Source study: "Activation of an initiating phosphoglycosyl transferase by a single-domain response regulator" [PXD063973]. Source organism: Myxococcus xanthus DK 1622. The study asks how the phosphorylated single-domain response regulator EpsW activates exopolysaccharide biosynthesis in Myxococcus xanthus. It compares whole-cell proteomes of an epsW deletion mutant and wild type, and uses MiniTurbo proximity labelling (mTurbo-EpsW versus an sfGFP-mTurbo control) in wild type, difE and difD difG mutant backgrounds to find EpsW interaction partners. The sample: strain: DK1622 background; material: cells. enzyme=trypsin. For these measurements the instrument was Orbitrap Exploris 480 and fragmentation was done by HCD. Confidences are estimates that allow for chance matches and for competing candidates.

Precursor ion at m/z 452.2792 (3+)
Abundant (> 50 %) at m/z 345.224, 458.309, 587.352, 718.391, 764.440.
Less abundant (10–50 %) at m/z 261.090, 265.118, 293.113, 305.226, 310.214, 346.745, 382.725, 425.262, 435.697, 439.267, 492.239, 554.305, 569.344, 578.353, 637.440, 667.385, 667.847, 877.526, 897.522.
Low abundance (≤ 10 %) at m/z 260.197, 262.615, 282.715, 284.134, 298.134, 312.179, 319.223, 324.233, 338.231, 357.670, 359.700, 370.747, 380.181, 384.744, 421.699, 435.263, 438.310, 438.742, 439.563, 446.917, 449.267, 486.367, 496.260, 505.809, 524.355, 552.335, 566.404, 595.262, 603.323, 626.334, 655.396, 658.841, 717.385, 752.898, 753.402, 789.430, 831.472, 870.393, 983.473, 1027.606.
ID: AKKPVLMELIGR (confidence 99%)
Chemical formula: C61H111N17O15S
Calculated monoisotopic mass: 1353.8166 Da
Precursor error: -0.6 ppm
Matched intensity: 47%
Cleavages seen: 7 of 11
From protein: Flagellar assembly protein FliH (MXAN_2441, Q1D9L2)
Species: Myxococcus xanthus
Annotated peaks: 587.352 y5, 458.309 y4, 718.391 y6, 345.224 y3, 569.344 y5-18, 637.440 b6, 578.353 y10(2+), 261.090 internal ME, 310.214 b6-18(2+), 897.522 b8, 359.700 y6(2+), 524.355 b5, 831.472 y7, 319.223 b6(2+), 1027.606 y9, 449.267 b8(2+), 438.310 internal KPVL, 505.809 b9(2+), 384.744 b7(2+)
Apparently also in the isolation window: STYELPLELHR, charge 3, m/z 453.24; its peaks: 312.179 y2, 425.262 y3, 554.305 y4, 667.385 y5, 764.440 y6, 877.526 y7